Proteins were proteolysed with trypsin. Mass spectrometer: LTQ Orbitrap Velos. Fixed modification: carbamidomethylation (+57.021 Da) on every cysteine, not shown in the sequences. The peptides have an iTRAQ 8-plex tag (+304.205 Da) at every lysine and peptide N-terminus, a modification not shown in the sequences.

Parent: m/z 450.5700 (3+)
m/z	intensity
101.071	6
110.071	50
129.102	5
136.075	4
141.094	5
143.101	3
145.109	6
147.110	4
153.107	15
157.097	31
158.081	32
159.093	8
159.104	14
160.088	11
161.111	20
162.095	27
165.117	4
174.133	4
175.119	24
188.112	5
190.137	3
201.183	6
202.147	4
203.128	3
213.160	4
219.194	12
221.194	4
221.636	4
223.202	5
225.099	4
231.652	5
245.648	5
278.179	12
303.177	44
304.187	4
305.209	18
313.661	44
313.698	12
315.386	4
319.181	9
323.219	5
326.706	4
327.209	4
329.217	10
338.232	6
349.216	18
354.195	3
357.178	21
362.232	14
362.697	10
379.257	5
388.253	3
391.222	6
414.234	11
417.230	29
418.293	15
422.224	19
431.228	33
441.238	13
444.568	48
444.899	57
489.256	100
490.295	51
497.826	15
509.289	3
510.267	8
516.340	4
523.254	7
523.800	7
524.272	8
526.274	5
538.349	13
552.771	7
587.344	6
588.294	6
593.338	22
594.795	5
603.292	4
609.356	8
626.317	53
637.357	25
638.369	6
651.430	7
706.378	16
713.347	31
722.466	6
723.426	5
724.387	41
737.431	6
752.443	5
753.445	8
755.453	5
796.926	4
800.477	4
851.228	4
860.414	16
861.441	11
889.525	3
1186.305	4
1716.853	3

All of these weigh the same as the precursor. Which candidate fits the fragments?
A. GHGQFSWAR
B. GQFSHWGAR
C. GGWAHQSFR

Option B.

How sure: 99%
Annotation: 489.256 = y4, 444.899 = precursor-NH3³⁺, 626.317 = y5, 490.295 = b2, 110.071 = imm H, 444.568 = precursor-H2O³⁺, 313.661 = y5²⁺, 303.177 = y3, 724.387 = b4, 431.228 = b5²⁺, 713.347 = y6, 637.357 = b3, 175.119 = y1, 357.178 = y6²⁺, 422.224 = b5-H2O²⁺, 860.414 = y7, 706.378 = b4-H2O, 362.232 = b1, 861.441 = b5, 159.093 = imm W, 524.272 = b6²⁺, 609.356 = a3, 552.771 = b7²⁺, 101.071 = imm Q, 588.294 = b8²⁺, 225.099 = internal-SH